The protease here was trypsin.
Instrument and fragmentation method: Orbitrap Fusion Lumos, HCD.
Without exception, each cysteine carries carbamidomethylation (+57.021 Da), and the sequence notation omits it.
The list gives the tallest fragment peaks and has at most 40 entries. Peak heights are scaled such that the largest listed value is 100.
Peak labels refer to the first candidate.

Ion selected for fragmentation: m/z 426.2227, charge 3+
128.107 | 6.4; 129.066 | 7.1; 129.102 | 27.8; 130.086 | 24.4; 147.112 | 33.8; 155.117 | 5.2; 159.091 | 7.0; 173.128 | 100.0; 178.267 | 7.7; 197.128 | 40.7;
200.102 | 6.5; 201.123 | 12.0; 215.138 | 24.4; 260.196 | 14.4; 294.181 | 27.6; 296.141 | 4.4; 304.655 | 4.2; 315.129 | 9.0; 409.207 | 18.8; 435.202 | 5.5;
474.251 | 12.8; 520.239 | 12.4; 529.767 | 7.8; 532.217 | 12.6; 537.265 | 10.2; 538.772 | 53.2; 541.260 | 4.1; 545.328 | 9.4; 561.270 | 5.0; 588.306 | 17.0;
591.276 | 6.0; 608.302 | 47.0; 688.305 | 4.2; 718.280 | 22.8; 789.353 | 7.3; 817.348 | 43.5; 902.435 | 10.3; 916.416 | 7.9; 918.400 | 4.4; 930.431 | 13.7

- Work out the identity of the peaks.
  147.112 is y1 +K, 260.196 is y2 +I, 545.328 is y5 +GEV, 474.251 is y8(2+) +MRD, 538.772 is y9(2+) +E, 588.306 is y10(2+) +V, 201.123 is b2 +TV, 789.353 is b7, 918.400 is b8 +E, 129.102 is y1-H2O, 130.086 is y1-NH3, 529.767 is y9-H2O(2+), 173.128 is a2, 532.217 is internal EMRD

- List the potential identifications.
  TVEMRDGEVIK - secure

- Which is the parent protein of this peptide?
  Glial fibrillary acidic protein (GFAP, A0A2I3MPF3, Papio anubis), residues 452 to 462.